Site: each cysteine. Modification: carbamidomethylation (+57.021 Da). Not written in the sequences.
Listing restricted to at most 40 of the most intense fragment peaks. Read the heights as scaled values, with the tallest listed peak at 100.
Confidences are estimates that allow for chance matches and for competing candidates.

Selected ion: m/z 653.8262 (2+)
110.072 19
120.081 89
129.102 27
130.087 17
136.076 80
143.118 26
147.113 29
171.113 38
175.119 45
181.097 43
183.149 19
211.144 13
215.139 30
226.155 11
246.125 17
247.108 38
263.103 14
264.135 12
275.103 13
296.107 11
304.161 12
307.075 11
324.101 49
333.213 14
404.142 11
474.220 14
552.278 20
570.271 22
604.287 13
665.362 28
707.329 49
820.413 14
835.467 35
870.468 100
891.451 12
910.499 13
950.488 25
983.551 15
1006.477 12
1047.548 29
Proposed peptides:
  YCIPILNEER, 90%
Formula: C57H91N15O18S
Calculated mass: 1305.6387 Da
Bonds covered: 4 of 9
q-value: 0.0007
Protein: DNA replication complex GINS protein SLD5 (LOC118262415, A0A2H1X1Y0)
Taxon: Spodoptera frugiperda
Observed mass: 1305.638 Da
Order not fixed by the main ion series: Y1-C2, P4-E8
Annotated peaks: 175.119 (y1), 304.161 (y2), 870.468 (y7), 983.551 (y8), 324.101 (b2), 296.107 (a2), 136.076 (immonium Y)

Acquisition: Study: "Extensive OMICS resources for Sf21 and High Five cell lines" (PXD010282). Organisms in this study: Spodoptera frugiperda and Trichoplusia ni. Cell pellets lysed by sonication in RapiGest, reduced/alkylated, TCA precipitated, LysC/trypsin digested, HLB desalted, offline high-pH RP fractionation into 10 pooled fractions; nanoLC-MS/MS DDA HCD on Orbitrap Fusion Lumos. Conditions of this sample: strain: Sf21; material: cells; extract: tryptic peptides, high pH reversed-phase prefractionated; method: MaxQuant Andromeda peak list, HCD FTMS. The proteins had been digested by trypsin. Processing: isotope clusters collapsed and converted to charge 1; other peaks left as measured.